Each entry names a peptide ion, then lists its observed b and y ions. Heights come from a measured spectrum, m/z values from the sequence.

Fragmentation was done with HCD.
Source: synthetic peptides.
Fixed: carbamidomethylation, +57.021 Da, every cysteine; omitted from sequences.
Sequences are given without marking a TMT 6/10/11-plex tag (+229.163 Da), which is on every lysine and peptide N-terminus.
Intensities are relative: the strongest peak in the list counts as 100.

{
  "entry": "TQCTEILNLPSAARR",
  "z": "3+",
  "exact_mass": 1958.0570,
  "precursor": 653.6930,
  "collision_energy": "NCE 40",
  "peakList": [[175.119, 57, "y1"], [237.151, 1, "y4++"], [329.193, 24, "y6++"], [331.220, 9, "y2"], [385.735, 4, "y7++"], [402.257, 2, "y3"], [442.757, 2, "y8++"], [459.276, 16, "b2"], [473.294, 1, "y4"], [499.299, 3, "y9++"], [555.841, 3, "y10++"], [560.326, 6, "y5"], [619.307, 17, "b3"], [657.379, 36, "y6"], [720.355, 20, "b4"], [770.463, 5, "y7"], [814.929, 2, "y14++"], [849.397, 100, "b5"], [884.506, 8, "y8"], [892.980, 5, "b14++"], [962.481, 40, "b6"], [997.590, 4, "y9"], [1075.566, 12, "b7"], [1189.608, 12, "b8"], [1302.693, 1, "b9"], [1628.854, 1, "y14"]]
}

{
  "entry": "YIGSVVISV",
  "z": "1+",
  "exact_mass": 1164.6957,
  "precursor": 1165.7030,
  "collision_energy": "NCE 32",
  "peakList": [[205.118, 1, "y2"], [393.234, 50, "b1"], [506.318, 36, "b2"], [563.339, 20, "b3"], [650.371, 66, "b4"], [749.440, 86, "b5"], [848.508, 100, "b6"], [961.592, 38, "b7"], [1048.624, 11, "b8"]]
}

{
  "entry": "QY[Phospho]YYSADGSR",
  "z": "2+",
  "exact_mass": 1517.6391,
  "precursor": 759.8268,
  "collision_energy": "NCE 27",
  "peakList": [[175.119, 13, "y1"], [262.151, 9, "y2"], [319.172, 100, "y3"], [358.229, 8, "b1"], [434.199, 5, "y4"], [505.237, 4, "y5"], [592.269, 5, "y6"], [601.258, 4, "b2"], [755.332, 3, "y7"], [764.322, 5, "b3"], [918.395, 2, "y8"], [927.385, 5, "b4"], [1014.417, 4, "b5"], [1085.454, 4, "b6"], [1161.425, 3, "y9"], [1200.481, 38, "b7"], [1257.503, 3, "b8"], [1344.535, 3, "b9"]]
}